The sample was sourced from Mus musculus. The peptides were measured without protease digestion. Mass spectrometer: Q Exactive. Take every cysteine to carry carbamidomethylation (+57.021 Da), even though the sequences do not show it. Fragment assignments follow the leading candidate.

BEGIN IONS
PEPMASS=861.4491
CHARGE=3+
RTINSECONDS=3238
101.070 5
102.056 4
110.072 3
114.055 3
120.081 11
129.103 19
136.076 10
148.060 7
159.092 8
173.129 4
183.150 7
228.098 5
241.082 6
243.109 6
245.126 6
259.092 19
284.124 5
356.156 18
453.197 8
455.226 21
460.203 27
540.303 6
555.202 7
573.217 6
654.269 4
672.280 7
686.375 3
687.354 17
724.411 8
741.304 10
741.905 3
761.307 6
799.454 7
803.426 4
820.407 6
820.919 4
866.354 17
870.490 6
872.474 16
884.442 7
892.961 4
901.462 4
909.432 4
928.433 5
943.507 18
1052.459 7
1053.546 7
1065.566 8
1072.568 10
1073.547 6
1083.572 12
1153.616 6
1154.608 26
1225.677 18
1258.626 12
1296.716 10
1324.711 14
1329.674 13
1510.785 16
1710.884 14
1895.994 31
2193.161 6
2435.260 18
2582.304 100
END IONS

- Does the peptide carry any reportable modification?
  Yes. To report: acetylation on the N-terminus.

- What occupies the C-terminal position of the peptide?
  Glutamate (E)

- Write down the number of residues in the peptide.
  Its length is 23 residues.

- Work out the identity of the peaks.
  148.06 = y(1); 687.35 = y(6); 872.47 = y(8); 943.51 = y(9); 1072.57 = y(10); 1258.63 = y(11); 1329.67 = y(12); 114.06 = b(1); 228.10 = b(2); 356.16 = b(3); 455.23 = b(4); 724.41 = b(6); 884.44 = b(7); 1083.57 = b(9); 1154.61 = b(10); 1324.71 = b(12); 1510.79 = b(13); 820.41 = b(14)^2+; 1710.88 = b(15); 1895.99 = b(17); 2193.16 = b(20); 1153.62 = b(21)^2+; 2435.26 = b(22); 259.09 = y(2)-H2O; 1065.57 = b(9)-H2O; 1296.72 = a(12); 243.11 = internal NQ; 540.30 = internal PLSIE; 101.07 = immonium Q; 102.06 = immonium E; 159.09 = immonium W

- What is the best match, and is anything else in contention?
  [Acetyl]-ANQVIRCKAAVAWEAGKPLSIEE
Chance of being right: 99%

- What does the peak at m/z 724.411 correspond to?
  The signal at m/z 724.411 corresponds to b(6), namely the first 6 residues (ANQVIR), charge 1+.